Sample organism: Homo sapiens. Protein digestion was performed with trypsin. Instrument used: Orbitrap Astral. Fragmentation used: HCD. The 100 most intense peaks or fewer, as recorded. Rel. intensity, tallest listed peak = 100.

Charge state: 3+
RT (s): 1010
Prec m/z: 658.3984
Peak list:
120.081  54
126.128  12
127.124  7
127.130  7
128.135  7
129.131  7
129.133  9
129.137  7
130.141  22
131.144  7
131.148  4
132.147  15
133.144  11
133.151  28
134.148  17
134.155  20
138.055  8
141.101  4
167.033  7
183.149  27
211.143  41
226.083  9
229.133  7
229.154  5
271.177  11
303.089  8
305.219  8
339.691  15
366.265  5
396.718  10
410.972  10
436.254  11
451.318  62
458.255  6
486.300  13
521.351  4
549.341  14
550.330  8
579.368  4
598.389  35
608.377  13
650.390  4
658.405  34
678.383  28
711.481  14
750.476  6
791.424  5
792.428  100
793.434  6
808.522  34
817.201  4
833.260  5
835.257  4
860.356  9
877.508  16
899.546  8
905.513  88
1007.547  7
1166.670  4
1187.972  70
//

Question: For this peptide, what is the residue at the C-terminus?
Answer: Residue: lysine (K).

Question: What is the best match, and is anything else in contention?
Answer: (+304.21)-MLENIFLPLFK(+304.21) (prob. 99%)

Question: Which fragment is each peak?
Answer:
F immonium: 120.081
tag reporter: 126.128
tag reporter: 127.124
tag reporter: 127.130
tag reporter: 128.135
tag reporter: 129.131
tag reporter: 129.133
tag reporter: 129.137
tag reporter: 130.141
tag reporter: 131.144
tag reporter: 131.148
tag reporter: 132.147
tag reporter: 133.144
tag reporter: 133.151
tag reporter: 134.148
tag reporter: 134.155
LP-CO internal: 183.149
LP internal: 211.143
b1: 436.254
y1: 451.318
a2: 521.351
b2: 549.341
y2: 598.389
a3: 650.390
b3: 678.383
y3: 711.481
b4: 792.428
b4 13C: 793.434
y4: 808.522
b5: 905.513

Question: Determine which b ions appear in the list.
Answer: b1, b2, b3, b4 and b5.

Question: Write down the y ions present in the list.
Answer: y1, y2, y3 and y4.

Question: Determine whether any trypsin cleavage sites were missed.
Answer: Zero.